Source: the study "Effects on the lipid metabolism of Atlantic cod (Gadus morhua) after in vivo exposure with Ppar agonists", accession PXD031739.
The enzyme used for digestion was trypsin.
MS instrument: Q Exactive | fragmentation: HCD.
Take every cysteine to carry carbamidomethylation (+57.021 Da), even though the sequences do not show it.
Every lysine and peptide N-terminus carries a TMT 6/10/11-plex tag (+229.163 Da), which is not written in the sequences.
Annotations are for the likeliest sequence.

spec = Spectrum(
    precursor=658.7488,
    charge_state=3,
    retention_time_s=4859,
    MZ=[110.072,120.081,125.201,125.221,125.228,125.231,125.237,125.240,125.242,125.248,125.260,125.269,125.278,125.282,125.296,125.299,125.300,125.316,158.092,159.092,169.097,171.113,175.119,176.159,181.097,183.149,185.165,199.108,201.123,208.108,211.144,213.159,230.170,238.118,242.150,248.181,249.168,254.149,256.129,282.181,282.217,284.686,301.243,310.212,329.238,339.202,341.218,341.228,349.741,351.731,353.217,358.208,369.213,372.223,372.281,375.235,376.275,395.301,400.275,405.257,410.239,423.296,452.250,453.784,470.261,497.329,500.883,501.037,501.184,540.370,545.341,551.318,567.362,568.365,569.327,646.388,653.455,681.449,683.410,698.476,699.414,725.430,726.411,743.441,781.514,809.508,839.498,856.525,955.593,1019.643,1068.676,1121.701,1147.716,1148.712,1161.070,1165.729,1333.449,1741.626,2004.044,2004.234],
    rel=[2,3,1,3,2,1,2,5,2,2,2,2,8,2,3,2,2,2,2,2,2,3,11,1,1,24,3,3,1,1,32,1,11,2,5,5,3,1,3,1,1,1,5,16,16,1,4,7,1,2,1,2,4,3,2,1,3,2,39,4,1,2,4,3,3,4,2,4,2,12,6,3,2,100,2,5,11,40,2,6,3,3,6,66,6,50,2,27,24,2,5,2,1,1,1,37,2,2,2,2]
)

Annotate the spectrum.
175.12 y1, 375.24 y3, 545.34 y5, 646.39 y6, 743.44 y7, 372.22 y7++, 856.53 y8, 955.59 y9, 1068.68 y10, 1165.73 y11, 329.24 b1, 400.28 b2, 497.33 b3, 568.37 b4, 681.45 b5, 809.51 b6, 1019.64 b8, 158.09 y1-NH3, 358.21 y3-NH3, 725.43 y7-H2O, 726.41 y7-NH3, 839.50 y8-NH3, 1147.72 y11-H2O, 1148.71 y11-NH3, 301.24 a1, 372.28 a2, 540.37 a4, 653.46 a5, 781.51 a6, 169.10 internal AP, 171.11 internal GL, 181.10 internal PT-H2O, 183.15 internal PL-CO, 185.17 internal LV-CO, 199.11 internal PT, 201.12 internal TV, 211.14 internal PL, 213.16 internal LV, 238.12 internal PTG-H2O, 242.15 internal LQ, 256.13 internal PTG, 282.18 internal PAL, 310.21 internal PLV, 339.20 internal LQP, 353.22 internal APAL, 369.21 internal LPTG, 410.24 internal PALQ, 423.30 internal PLVL, 470.26 internal PTGLT, 569.33 internal PTGLTV, 230.17 cleaved tag

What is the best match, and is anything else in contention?
VAPALQPLVLPTGLTVR
Probability: 0.99

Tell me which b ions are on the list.
b1, b2, b3, b4, b5, b6 and b8.

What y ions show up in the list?
y1, y3, y5, y6, y7, y8, y9, y10 and y11.

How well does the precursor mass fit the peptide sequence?
Compared with the calculated m/z (658.7486), the error amounts to +0.3 ppm.